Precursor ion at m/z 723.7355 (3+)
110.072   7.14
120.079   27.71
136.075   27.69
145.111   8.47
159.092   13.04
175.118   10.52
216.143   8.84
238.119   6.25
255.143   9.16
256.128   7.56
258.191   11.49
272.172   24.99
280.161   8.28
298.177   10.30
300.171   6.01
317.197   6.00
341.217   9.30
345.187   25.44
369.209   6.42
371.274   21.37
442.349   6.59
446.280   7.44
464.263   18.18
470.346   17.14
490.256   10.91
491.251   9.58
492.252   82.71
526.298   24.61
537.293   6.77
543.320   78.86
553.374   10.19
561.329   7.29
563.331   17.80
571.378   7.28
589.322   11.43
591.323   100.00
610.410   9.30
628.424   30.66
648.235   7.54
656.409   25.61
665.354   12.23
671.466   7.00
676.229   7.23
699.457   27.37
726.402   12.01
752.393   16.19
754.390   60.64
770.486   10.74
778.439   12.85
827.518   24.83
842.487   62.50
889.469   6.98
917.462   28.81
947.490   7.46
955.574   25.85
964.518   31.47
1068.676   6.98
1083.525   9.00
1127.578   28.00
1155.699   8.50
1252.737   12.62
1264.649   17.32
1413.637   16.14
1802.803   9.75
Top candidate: (itraq4)-AEFVYYPSLIWIPTGLR
Chance of being right: 99%
Molecular formula: C104[13C]3H157N22[15N]O25
Monoisotopic mass: 2168.1792 Da
Error: +2.5 ppm
Intensity explained: 60%
Bond coverage: 14 of 16
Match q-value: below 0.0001
Stretches of unproven order: T14-L16
What each peak is: immonium F at 120.08, immonium Y at 136.08, intact tag at 145.11, immonium W at 159.09, y1 at 175.12, b1 at 216.14, internal PTG-H2O at 238.12, internal PTG at 256.13, internal PSL at 298.18, internal IW at 300.17, a2 at 317.20, b2 at 345.19, y4 at 446.28, a3 at 464.26, b3 at 492.25, y5-NH3 at 526.30, y5 at 543.32, a4 at 563.33, b4 at 591.32, y6 at 656.41, b5 at 754.39, y7 at 842.49, b6 at 917.46, y8 at 955.57, y9 at 1068.68, b8-H2O at 1083.53, y10 at 1155.70, y11 at 1252.74
Probable second peptide in the scan: (itraq4)-LLVTGAAGFIGANFC(mmts)HYWLQQHPR/4 at m/z 723.12, with y2 at 272.17, b2 at 371.27, b3 at 470.35, y4 at 537.29, b7 at 770.49, y8 at 1127.58, y10 at 1413.64, y14 at 1802.80

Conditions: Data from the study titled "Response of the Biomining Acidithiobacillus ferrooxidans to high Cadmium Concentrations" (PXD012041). Sampled organism(s): Acidithiobacillus ferrooxidans ATCC 53993. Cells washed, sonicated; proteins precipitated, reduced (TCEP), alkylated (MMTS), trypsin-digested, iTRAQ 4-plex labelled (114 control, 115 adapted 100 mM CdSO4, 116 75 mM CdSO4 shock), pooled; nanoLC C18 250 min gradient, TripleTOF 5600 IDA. Conditions of this sample: strain: ATCC 53993; material: cells; itraq mix: control (114), adapted to 100 mM CdSO4 (115), 60 min shock in 75 mM CdSO4 (116). Digestion enzyme: trypsin. The measurements were made on TripleTOF 5600.